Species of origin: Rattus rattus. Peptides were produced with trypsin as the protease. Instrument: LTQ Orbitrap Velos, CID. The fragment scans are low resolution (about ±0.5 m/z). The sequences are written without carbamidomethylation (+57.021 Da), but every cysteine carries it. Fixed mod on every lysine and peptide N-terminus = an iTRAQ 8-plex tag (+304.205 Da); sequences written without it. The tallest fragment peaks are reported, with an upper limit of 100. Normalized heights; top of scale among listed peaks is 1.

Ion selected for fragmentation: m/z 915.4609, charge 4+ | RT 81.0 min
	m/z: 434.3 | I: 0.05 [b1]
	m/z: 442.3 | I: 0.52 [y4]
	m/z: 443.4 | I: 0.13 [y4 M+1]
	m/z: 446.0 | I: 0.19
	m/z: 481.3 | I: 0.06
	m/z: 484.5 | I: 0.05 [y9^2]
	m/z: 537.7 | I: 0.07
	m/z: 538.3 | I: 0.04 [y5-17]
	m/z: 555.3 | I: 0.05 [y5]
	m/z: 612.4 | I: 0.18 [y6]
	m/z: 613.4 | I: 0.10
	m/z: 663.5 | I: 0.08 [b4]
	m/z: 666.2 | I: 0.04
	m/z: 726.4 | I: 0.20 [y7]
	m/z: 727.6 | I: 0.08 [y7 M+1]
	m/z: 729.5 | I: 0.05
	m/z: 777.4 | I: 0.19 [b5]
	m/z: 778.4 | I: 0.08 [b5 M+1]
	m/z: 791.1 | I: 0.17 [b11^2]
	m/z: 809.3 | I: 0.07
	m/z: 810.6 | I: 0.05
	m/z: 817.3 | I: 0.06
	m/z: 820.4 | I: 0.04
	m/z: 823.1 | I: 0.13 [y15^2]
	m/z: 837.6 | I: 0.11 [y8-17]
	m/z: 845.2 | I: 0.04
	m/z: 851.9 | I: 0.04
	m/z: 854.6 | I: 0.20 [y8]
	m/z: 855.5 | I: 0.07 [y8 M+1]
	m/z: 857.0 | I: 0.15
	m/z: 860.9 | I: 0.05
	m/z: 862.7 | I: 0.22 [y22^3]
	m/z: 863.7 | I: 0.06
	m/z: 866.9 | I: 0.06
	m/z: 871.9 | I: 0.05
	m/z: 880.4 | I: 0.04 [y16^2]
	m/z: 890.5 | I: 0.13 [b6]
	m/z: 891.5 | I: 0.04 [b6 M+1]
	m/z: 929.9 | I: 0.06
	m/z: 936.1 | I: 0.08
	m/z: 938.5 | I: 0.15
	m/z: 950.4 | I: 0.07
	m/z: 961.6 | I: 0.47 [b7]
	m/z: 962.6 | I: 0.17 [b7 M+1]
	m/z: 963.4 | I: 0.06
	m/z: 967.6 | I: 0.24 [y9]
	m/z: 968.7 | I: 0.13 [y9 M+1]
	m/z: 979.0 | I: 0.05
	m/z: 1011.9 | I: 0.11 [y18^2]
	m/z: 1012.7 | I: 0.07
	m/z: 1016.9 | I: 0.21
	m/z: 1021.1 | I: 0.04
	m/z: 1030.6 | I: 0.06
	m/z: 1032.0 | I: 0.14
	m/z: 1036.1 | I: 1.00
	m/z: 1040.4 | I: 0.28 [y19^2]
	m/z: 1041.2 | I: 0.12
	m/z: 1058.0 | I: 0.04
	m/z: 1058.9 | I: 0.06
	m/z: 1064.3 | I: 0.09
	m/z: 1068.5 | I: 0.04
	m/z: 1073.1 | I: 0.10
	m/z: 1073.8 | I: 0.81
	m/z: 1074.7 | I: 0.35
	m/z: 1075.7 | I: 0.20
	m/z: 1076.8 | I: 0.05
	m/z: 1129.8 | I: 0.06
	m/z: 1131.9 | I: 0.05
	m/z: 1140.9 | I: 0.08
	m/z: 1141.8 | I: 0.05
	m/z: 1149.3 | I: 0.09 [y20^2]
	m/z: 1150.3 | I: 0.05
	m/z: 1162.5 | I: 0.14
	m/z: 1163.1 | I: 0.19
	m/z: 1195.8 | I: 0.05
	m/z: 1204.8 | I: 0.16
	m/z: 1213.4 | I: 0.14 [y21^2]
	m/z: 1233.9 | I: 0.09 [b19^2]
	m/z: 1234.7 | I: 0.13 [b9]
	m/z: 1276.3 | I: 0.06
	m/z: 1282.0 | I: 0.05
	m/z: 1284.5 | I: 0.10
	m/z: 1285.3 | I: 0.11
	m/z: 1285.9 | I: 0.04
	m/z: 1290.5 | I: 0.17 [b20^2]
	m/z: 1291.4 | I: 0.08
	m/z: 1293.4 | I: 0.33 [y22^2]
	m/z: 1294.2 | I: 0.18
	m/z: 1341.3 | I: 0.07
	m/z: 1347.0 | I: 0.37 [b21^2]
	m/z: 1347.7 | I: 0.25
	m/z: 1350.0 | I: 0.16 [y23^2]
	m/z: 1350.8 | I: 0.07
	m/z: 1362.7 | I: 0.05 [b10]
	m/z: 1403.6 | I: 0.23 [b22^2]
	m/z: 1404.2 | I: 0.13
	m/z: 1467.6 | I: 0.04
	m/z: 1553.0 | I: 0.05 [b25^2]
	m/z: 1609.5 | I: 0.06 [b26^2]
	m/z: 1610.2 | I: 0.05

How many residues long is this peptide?
Peptide length = 30 residues.

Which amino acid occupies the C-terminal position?
The residue is arginine (R).

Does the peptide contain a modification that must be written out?
Yes, report dioxidation on W11.

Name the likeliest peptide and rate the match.
ETGANLAICQW[Dioxidation]GFDDEANHLLLQNGLPAVR - 0.90